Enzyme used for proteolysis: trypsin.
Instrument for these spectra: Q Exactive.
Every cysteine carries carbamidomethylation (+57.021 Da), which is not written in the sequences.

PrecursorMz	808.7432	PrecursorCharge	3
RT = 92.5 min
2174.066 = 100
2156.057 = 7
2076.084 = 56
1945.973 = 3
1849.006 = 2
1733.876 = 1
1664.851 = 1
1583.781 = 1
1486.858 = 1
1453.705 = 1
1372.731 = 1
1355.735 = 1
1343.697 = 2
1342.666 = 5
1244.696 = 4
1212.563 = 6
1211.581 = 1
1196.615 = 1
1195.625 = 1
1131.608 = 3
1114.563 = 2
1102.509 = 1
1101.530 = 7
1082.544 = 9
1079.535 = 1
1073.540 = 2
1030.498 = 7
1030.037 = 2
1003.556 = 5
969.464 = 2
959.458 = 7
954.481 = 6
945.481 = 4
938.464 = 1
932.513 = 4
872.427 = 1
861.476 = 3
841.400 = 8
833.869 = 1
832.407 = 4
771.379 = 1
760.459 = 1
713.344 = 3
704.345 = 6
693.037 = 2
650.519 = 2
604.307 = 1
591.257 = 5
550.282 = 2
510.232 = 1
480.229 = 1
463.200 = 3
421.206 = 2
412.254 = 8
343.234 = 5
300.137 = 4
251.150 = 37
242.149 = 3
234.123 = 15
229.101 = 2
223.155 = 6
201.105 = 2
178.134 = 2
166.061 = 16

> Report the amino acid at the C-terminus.
Lysine (K).

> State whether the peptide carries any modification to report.
Yes, this peptide has phosphorylation on S18.

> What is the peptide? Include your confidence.
1. IHPMAYQLQLQAASSFKS(+79.97)PVK, 99%

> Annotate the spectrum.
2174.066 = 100 [y19]
2156.057 = 7 [y19-H2O]
2076.084 = 56 [y19-H3PO4]
1945.973 = 3 [y17]
1849.006 = 2 [unknown]
1733.876 = 1 [unknown]
1664.851 = 1 [unknown]
1583.781 = 1 [unknown]
1486.858 = 1 [unknown]
1453.705 = 1 [y13-NH3]
1372.731 = 1 [unknown]
1355.735 = 1 [unknown]
1343.697 = 2 [unknown]
1342.666 = 5 [y12]
1244.696 = 4 [y12-H3PO4]
1212.563 = 6 [y11-NH3]
1211.581 = 1 [y11-H2O]
1196.615 = 1 [unknown]
1195.625 = 1 [b10]
1131.608 = 3 [y11-H3PO4]
1114.563 = 2 [unknown]
1102.509 = 1 [unknown]
1101.530 = 7 [y10]
1082.544 = 9 [b9]
1079.535 = 1 [unknown]
1073.540 = 2 [unknown]
1030.498 = 7 [y9]
1030.037 = 2 [unknown]
1003.556 = 5 [y10-H3PO4]
969.464 = 2 [unknown]
959.458 = 7 [y8]
954.481 = 6 [b8]
945.481 = 4 [unknown]
938.464 = 1 [unknown]
932.513 = 4 [y9-H3PO4]
872.427 = 1 [y7]
861.476 = 3 [y8-H3PO4]
841.400 = 8 [b7]
833.869 = 1 [unknown]
832.407 = 4 [unknown]
771.379 = 1 [unknown]
760.459 = 1 [unknown]
713.344 = 3 [b6]
704.345 = 6 [int. PMAYQL]
693.037 = 2 [unknown]
650.519 = 2 [unknown]
604.307 = 1 [unknown]
591.257 = 5 [int. PMAYQ]
550.282 = 2 [b5]
510.232 = 1 [y4]
480.229 = 1 [y8^2+]
463.200 = 3 [int. PMAY]
421.206 = 2 [b7^2+]
412.254 = 8 [y4-H3PO4]
343.234 = 5 [y3]
300.137 = 4 [int. PMA]
251.150 = 37 [b2]
242.149 = 3 [int. QL]
234.123 = 15 [unknown]
229.101 = 2 [int. PM]
223.155 = 6 [a2]
201.105 = 2 [int. PM-CO]
178.134 = 2 [unknown]
166.061 = 16 [unknown]

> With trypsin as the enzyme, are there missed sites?
The enzyme failed to cut after K17, giving a count of 1.